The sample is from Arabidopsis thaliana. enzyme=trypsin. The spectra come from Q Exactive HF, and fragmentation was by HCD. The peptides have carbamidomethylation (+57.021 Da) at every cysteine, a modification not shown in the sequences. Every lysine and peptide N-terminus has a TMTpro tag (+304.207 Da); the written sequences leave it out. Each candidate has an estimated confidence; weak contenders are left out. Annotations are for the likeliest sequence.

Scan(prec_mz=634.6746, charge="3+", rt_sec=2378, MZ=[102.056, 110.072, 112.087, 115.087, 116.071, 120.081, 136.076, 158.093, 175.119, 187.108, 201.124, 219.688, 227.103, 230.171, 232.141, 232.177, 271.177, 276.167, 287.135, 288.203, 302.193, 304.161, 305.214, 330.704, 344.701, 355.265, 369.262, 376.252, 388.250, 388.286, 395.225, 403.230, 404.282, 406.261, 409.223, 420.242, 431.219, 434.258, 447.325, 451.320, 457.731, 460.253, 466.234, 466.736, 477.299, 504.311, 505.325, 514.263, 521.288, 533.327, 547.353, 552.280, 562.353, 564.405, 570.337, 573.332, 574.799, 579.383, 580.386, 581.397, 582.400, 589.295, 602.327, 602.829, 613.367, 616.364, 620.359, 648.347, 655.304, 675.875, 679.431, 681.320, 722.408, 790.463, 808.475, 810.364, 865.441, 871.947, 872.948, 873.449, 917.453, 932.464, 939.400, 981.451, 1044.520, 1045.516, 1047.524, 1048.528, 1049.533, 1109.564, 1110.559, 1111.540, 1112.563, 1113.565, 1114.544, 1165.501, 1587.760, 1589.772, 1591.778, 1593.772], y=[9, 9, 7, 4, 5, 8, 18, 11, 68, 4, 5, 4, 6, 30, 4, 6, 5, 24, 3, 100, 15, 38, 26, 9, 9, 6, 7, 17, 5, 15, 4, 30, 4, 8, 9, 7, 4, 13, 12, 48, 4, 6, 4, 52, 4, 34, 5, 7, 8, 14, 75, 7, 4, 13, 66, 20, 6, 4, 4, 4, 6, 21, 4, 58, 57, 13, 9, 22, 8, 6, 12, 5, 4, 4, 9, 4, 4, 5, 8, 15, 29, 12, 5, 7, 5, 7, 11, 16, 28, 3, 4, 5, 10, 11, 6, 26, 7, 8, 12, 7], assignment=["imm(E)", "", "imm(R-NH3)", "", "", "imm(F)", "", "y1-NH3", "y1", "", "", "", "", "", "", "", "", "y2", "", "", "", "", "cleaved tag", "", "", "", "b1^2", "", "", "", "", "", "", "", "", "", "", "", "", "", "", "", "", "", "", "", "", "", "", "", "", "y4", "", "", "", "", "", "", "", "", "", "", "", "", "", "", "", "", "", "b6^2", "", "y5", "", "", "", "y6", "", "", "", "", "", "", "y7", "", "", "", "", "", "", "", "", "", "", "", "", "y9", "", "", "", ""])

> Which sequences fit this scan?
1. KPEEEEFETR (prob. 0.99)

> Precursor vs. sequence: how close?
Calculation gives m/z 634.6749, hence an error of -0.4 ppm.

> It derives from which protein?
Villin-3 (VLN3, O81645), residues 131 to 140 (shared; other genes: 5).